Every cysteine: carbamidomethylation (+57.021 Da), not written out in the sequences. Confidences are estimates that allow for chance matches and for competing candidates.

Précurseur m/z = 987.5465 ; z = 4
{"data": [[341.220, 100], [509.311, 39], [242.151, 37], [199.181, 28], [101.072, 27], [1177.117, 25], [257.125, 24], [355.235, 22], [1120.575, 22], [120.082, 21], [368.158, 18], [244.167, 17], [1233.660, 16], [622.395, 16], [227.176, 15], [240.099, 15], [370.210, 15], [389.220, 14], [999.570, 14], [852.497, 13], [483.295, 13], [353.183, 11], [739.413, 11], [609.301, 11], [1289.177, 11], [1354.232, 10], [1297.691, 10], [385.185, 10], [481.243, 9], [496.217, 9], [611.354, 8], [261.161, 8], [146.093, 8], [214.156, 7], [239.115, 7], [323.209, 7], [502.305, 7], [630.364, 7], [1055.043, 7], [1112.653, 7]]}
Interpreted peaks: 341.22 y3, 509.31 y5, 242.15 internal LQ, 199.18 a2, 101.07 immonium Q, 1177.12 y20^2, 257.13 internal QQ, 355.24 b3, 1120.58 y19^2, 120.08 immonium F, 244.17 y2, 1233.66 y21^2, 622.40 y6, 227.18 b2, 370.21 internal LQQ, 389.22 internal QLF, 999.57 b8, 852.50 b7, 483.30 b4, 739.41 b6, 1289.18 y22-NH3^2, 1354.23 y23^2, 1297.69 y22^2, 385.19 internal QQQ, 611.35 b5, 261.16 internal LF, 214.16 internal LQ-CO, 323.21 y3-H2O, 502.31 internal QLFL, 1055.04 y18-NH3^2, 1112.65 b9
Candidate: ILQQQQLFLQLQILNQQQQQHHNYQAILPAPPK - near certain, 99%
Chemical formula: C179H284N52O49
Calculated mass: 3946.1330 Da
Matched intensity: 86%
Backbone bonds with an ion: 17 of 32
Protein's organism: Homo sapiens

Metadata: Origin (species): Homo sapiens. The sample: strain: HEK293; material: cells; fraction: 13. Digestion of the proteins employed trypsin. Tandem mass spectra were obtained by HCD.